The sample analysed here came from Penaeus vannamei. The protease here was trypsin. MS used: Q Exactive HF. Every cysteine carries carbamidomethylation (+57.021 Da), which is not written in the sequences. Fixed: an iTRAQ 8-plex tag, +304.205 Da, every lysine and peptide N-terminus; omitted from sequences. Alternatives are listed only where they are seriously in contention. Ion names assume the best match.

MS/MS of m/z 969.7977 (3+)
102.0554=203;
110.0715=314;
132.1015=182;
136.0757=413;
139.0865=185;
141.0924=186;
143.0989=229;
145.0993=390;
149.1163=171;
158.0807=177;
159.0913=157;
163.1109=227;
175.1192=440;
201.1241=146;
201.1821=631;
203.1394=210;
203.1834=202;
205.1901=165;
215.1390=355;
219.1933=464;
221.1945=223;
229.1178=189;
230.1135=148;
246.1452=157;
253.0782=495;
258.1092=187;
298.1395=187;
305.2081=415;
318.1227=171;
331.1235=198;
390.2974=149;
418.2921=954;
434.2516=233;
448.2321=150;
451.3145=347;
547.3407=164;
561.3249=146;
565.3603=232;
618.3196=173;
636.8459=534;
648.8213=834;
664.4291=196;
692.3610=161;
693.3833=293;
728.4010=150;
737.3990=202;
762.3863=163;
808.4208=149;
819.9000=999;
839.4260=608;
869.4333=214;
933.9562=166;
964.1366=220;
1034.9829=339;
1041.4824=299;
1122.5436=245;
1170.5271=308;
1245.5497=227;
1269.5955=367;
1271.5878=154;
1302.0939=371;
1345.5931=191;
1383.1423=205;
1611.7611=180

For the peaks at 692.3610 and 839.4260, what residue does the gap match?
The step is 147.0650; phenylalanine (F) has residue mass 147.0684 and matches it.

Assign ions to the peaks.
102.0554 (E immonium), 136.0757 (Y immonium), 175.1192 (y1), 201.1241 (int(DL-CO)), 229.1178 (int(DL)), 318.1227 (y2-NH3), 390.2974 (a1), 418.2921 (b1), 448.2321 (y3), 547.3407 (b2), 648.8213 (b8++), 692.3610 (y5), 762.3863 (b10++), 819.9000 (b11++), 839.4260 (y6), 869.4333 (b12++), 933.9562 (b13++), 1034.9829 (b15++), 1041.4824 (y8), 1170.5271 (y9), 1245.5497 (y20++), 1269.5955 (y10), 1611.7611 (y13)

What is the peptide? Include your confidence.
IEEGRYEDLNDVESDFMLLCR - 99%

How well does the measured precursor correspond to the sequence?
Calc. m/z 969.7984, error -0.7 ppm.

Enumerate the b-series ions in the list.
b1, b2, b8, b10, b11, b12, b13 and b15.

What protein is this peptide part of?
Homeotic protein regulator (C7M84_022331, A0A423U746), residues 1480 to 1500 (not unique: other genes encoding it, 1).

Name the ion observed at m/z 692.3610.
At m/z 692.3610: y5, corresponding to the last 5 residues (MLLCR), charge 1+.